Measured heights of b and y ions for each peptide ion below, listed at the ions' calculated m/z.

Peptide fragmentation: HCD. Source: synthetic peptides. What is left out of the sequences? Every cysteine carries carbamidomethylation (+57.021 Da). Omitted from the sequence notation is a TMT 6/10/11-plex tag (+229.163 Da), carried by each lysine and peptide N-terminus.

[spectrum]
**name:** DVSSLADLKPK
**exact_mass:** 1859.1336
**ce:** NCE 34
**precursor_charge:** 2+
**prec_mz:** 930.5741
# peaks
473.328 1000 <y2>; 917.478 590 <b7>;
943.670 440 <y4>; 694.414 350 <b9++>;
345.197 310 <b1>; 1387.820 250 <b9>;
758.479 210 <y10++>; 444.266 190 <b2>;
618.330 150 <b4>; 731.414 150 <b5>;
802.451 150 <b6>; 830.586 150 <y3>;
531.298 140 <b3>; 1129.734 130 <y6>;
1030.562 110 <b8>; 1058.697 110 <y5>;
376.276 80 <y1>; 1416.883 80 <y9>;
1242.819 50 <y7>; 1329.851 50 <y8>;
529.852 40 <y5++>; 708.945 40 <y9++>;
565.371 30 <y6++>; 665.429 30 <y8++>;
742.940 30 <b10++>; 1515.951 30 <y10>;
621.913 20 <y7++>

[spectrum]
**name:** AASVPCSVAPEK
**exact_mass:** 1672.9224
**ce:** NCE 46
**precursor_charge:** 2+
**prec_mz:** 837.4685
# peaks
459.276 1000 <b3>; 372.244 750 <b2>;
301.207 550 <b1>; 602.371 330 <y3>;
376.276 280 <y1>; 558.345 250 <b4>;
673.408 130 <y4>; 505.318 60 <y2>;
902.460 30 <b7>; 815.428 20 <b6>;
772.477 10 <y5>; 859.509 10 <y6>

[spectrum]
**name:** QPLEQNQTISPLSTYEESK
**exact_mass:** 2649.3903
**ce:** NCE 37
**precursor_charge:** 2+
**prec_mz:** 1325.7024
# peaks
358.229 1000 <b1>; 463.308 370 <y2>;
1282.673 340 <y9>; 1369.705 330 <y10>;
376.276 260 <y1>; 697.408 250 <b4>;
1072.536 250 <y7>; 592.350 220 <y3>;
825.467 190 <b5>; 568.366 170 <b3>;
884.456 170 <y5>; 721.393 150 <y4>;
1168.616 150 <b8>; 985.504 130 <y6>;
939.510 120 <b6>; 1067.568 120 <b7>;
455.282 110 <b2>; 1281.700 110 <b9>

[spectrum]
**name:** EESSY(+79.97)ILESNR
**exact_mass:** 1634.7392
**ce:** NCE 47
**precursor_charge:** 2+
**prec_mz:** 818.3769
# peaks
175.119 1000 <y1>; 376.194 710 <y3>;
662.319 710 <b4>; 359.213 660 <b1>;
488.255 470 <b2>; 575.287 390 <b3>;
905.349 300 <b5>; 289.162 250 <y2>;
505.237 180 <y4>; 618.321 140 <y5>;
1018.433 110 <b6>; 731.405 70 <y6>;
1131.517 30 <b7>

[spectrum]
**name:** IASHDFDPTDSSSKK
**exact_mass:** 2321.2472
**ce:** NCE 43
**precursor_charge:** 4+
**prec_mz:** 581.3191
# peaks
377.208 1000 <b5++>; 501.323 550 <b3>;
319.695 330 <b4++>; 497.818 320 <y5++>;
654.382 300 <y8++>; 414.291 270 <b2>;
508.256 170 <b7++>; 343.254 150 <b1>;
605.856 150 <y7++>; 555.332 130 <y6++>;
376.276 120 <y1>; 454.302 60 <y4++>;
753.409 50 <b5>; 410.786 40 <y3++>;
450.742 30 <b6++>; 638.382 30 <b4>;
711.896 30 <y9++>; 367.270 20 <y2++>;
1015.505 20 <b7>

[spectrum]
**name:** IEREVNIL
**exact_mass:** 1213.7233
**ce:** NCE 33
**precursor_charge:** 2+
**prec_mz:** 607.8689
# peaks
485.780 1000 <b6++>; 542.322 940 <b7++>;
379.224 210 <b4++>; 970.552 190 <b6>;
472.297 180 <b2>; 245.186 150 <y2>;
872.484 140 <y7>; 428.758 110 <b5++>;
743.441 110 <y6>; 343.254 100 <b1>;
132.102 90 <y1>; 856.509 40 <b5>;
628.398 30 <b3>; 1083.636 30 <b7>

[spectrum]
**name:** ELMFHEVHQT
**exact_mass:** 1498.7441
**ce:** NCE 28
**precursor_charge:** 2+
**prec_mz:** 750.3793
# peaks
690.850 1000 <b9++>; 626.821 770 <b8++>;
385.183 470 <y3>; 1115.576 440 <b7>;
1016.507 430 <b6>; 508.757 410 <b6++>;
558.292 340 <b7++>; 603.337 180 <b3>;
887.465 140 <b5>; 484.251 120 <y4>;
248.124 90 <y2>; 444.236 80 <b5++>;
359.213 70 <b1>; 472.297 70 <b2>;
1252.635 50 <b8>; 897.421 20 <y7>